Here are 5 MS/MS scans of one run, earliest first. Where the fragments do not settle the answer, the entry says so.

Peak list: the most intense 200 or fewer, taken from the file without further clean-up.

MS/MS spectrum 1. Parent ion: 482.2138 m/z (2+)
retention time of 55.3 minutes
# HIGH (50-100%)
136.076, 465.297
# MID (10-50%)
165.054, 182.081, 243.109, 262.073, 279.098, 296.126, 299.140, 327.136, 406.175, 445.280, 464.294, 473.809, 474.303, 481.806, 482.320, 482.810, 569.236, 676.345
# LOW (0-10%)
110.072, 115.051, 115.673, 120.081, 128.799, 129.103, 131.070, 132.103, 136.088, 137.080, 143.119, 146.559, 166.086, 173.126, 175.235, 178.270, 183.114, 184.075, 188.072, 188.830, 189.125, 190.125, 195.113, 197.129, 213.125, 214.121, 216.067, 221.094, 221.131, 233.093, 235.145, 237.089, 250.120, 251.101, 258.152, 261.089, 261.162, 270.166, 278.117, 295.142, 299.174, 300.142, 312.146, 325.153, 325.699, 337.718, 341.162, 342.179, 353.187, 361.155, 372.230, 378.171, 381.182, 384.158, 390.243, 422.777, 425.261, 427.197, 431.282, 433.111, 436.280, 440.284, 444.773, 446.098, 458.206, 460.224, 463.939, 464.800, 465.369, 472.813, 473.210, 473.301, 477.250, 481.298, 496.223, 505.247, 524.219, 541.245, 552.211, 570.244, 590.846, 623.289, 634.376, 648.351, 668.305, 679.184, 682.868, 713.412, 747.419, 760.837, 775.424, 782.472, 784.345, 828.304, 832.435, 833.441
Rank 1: YYGGQVNY
How sure: good, 85%
Calculated mass: 962.4134 Da
Bonds covered: 5 of 7
Order not fixed by the main ion series: G4-Q5
Identified fragments: 136.076 (imm Y); 137.080 (imm Y iso1); 182.081 (y1); 243.109 (int(GGQ)); 278.117 (y2-18); 279.098 (y2-17); 296.126 (y2); 299.140 (a2); 300.142 (a2 iso1); 327.136 (b2); 342.179 (int(QVN)); 378.171 (y3-17); 384.158 (b3); 406.175 (int(YGGQ)); 473.210 (precursor-18^2); 541.245 (a5); 552.211 (b5-17); 569.236 (b5); 570.244 (b5 iso1); 668.305 (b6)

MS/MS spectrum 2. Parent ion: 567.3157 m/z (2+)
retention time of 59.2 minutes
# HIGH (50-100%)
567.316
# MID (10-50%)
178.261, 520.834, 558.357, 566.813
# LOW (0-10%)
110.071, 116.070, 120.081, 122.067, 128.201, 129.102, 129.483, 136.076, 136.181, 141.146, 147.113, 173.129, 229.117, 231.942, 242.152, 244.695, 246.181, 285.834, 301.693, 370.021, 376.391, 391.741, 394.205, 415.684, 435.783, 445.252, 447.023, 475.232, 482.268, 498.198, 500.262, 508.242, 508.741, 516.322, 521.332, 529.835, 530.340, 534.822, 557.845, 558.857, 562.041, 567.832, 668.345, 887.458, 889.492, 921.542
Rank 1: unidentified

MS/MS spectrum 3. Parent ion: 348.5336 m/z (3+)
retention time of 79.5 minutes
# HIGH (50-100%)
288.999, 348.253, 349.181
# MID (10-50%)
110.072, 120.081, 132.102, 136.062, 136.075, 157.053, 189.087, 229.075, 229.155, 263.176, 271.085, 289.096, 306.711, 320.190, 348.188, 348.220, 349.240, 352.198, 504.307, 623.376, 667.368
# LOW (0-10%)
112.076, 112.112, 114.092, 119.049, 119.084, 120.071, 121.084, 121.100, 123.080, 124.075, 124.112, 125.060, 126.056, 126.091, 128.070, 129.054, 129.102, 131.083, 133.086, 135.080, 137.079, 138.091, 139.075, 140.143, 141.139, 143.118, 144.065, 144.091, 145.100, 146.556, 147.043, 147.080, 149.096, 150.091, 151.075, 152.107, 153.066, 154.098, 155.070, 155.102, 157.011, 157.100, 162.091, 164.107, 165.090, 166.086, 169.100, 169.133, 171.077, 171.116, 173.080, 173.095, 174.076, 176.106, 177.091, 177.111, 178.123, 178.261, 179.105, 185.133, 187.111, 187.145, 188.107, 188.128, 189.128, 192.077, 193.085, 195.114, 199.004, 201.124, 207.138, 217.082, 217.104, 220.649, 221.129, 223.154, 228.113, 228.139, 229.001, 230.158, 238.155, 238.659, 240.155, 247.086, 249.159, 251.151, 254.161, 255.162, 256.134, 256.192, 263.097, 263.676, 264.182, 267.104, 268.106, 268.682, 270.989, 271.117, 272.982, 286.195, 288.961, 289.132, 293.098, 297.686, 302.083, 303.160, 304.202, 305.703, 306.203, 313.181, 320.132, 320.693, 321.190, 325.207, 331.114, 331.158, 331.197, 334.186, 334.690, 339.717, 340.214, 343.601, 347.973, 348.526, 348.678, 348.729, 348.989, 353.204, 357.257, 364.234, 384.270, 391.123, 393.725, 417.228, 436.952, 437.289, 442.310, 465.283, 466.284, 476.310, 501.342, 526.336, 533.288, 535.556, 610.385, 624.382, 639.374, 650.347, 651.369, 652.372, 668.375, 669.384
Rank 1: no peptide assigned

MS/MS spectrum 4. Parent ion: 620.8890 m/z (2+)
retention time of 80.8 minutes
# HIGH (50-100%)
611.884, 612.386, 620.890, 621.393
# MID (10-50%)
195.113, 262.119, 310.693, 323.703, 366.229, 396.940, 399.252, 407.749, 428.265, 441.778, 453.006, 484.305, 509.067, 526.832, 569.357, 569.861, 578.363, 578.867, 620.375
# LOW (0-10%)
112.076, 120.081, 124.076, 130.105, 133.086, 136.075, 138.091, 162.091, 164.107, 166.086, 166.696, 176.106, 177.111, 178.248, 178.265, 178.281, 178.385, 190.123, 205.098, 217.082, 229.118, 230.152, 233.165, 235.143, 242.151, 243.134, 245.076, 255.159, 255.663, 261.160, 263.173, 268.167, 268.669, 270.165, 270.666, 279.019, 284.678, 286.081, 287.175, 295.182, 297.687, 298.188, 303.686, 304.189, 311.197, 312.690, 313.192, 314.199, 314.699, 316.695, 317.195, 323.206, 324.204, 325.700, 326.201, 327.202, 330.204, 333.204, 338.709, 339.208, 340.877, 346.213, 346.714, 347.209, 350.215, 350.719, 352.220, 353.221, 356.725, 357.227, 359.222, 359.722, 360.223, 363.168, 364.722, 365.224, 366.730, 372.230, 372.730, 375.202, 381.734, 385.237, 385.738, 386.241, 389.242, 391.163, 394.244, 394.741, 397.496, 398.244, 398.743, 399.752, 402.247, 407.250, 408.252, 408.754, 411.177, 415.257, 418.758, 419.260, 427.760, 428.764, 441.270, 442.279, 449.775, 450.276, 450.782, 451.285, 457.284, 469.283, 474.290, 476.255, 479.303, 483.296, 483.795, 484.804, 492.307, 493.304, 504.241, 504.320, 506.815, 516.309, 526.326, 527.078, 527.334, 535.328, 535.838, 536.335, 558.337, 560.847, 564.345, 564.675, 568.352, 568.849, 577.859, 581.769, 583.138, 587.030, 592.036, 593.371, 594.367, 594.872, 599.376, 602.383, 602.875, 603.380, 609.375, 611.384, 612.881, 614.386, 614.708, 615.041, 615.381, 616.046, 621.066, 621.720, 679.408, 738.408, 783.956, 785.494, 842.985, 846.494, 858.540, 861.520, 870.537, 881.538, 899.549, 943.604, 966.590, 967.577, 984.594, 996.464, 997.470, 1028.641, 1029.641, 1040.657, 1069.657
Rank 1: unknown

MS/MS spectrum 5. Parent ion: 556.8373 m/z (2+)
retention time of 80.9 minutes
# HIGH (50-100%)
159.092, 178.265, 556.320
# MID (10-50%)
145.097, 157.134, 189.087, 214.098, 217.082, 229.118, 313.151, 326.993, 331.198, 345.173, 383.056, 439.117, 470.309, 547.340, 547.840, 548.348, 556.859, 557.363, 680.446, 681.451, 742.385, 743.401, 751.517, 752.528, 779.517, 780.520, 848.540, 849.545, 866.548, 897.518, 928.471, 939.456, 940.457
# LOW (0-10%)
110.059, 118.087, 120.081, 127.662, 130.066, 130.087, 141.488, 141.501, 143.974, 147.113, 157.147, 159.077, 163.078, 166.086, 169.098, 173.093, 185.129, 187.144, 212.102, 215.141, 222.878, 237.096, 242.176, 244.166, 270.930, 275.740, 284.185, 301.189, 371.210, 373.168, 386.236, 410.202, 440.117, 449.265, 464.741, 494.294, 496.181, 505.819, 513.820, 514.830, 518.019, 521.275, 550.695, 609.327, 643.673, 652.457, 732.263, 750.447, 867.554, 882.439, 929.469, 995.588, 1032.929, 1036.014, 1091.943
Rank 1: RITVPLVSEV
How sure: good, 95%
Calculated mass: 1111.6601 Da
Bonds covered: 6 of 9
Order not fixed by the main ion series: R1-V4
Identified fragments: 118.087 (y1); 229.118 (y2-18); 284.185 (b5^2); 470.309 (b4); 652.457 (a6); 680.446 (b6); 681.451 (b6 iso1); 751.517 (a7); 779.517 (b7); 780.520 (b7 iso1); 848.540 (b8-18); 849.545 (b8-18 iso1); 866.548 (b8); 867.554 (b8 iso1); 995.588 (b9)

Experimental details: This one is from Homo sapiens. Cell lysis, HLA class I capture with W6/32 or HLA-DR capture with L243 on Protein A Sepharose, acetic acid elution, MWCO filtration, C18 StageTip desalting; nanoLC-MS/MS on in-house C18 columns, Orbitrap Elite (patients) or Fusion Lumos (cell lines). Sample conditions: clinical group: acute myeloid leukemia; extract: HLA-bound peptides (immunoprecipitation). Enzyme: none (no digestion step). For these spectra the fragmentation method was HCD.